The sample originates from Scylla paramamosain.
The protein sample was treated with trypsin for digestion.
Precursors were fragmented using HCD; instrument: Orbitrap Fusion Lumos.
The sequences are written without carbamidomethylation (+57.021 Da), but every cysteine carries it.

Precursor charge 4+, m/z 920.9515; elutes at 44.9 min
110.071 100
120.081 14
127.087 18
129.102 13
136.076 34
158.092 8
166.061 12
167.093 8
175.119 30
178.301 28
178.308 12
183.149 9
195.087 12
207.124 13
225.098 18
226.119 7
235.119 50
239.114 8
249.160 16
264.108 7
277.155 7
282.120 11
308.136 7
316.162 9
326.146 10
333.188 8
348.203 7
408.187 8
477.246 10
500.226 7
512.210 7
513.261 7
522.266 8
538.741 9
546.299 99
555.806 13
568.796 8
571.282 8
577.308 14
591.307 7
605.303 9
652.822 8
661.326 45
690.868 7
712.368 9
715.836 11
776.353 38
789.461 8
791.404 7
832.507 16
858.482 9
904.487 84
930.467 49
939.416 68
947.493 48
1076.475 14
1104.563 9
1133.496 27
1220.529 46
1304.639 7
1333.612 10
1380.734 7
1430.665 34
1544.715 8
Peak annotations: 175.119 = y1; 333.188 = y3; 546.299 = y6; 661.326 = y7; 776.353 = y8; 939.416 = y9; 1076.475 = y10; 538.741 = y10++; 1133.496 = y11; 1220.529 = y12; 1333.612 = y13; 1430.665 = y14; 715.836 = y14++; 1544.715 = y15; 277.155 = b2; 947.493 = b7; 591.307 = b9++; 712.368 = b11++; 158.092 = y1-NH3; 316.162 = y3-NH3; 930.467 = b7-NH3; 249.160 = a2; 167.093 = internal GH-CO; 195.087 = internal GH; 207.124 = internal PH-CO; 225.098 = internal SH; 235.119 = internal PH; 239.114 = internal HT; 264.108 = internal SGH-H2O; 282.120 = internal SGH; 308.136 = internal SHT-H2O; 326.146 = internal SHT; 348.203 = internal PHL; 477.246 = internal PHLE; 500.226 = internal HTFN; 605.303 = internal PHLEQ; 110.071 = imm H; 120.081 = imm F; 136.076 = imm Y
Rank 1: IYDK(carb)IRDPHLEQLSHTFNPLSGHYDDGGVSAR
Posterior probability: 75%
Measured neutral mass: 3679.777 Da